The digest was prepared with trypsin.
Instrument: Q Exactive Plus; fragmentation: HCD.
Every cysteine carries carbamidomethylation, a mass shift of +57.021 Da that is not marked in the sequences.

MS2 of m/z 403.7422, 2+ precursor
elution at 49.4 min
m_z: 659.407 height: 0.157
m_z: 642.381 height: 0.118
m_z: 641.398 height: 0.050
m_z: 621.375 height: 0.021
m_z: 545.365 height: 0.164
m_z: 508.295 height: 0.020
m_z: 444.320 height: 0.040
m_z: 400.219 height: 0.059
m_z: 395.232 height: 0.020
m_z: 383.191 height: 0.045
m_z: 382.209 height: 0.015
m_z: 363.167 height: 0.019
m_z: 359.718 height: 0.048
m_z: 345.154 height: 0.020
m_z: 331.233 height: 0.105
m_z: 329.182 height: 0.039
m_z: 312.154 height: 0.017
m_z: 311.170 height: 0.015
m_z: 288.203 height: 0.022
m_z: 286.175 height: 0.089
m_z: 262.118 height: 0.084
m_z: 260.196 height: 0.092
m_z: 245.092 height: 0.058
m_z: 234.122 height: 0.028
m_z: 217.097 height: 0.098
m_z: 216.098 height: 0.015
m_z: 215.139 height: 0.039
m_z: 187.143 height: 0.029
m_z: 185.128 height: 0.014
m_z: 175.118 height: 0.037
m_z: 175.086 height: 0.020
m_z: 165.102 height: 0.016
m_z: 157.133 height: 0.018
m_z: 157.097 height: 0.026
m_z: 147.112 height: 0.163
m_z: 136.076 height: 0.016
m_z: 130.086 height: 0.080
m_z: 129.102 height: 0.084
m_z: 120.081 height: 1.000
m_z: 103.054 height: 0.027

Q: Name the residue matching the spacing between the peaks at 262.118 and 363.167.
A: Gap 101.049: threonine (T), residue mass 101.048.

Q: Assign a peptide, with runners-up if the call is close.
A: FNTLAIK 99%

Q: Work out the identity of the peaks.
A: 120.081 -> immonium F, 129.102 -> y1-H2O, 130.086 -> y1-NH3, 147.112 -> y1, 157.133 -> internal-LA-CO, 185.128 -> internal-LA, 187.143 -> internal-TL-CO, 215.139 -> internal-TL, 216.098 -> internal-NT, 234.122 -> a2, 245.092 -> b2-NH3, 260.196 -> y2, 262.118 -> b2, 286.175 -> internal-TLA, 311.170 -> internal-NTL-H2O, 329.182 -> internal-NTL, 331.233 -> y3, 345.154 -> b3-H2O, 363.167 -> b3, 395.232 -> precursor-NH3 2+, 400.219 -> internal-NTLA, 444.320 -> y4, 545.365 -> y5, 641.398 -> y6-H2O, 642.381 -> y6-NH3, 659.407 -> y6

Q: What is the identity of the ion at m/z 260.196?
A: It is y2 at m/z 260.196: the last 2 residues (IK), charge 1+.

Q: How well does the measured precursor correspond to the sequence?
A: theoretical_mz=403.7422; error=+0.1 ppm.

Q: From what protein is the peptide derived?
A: 30S ribosomal protein S13, chloroplastic (Mp_1g18230, A0AAF6ARH4), residues 127 to 133; number of other genes with the same peptide: 1.

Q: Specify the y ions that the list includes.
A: y1, y2, y3, y4, y5 and y6.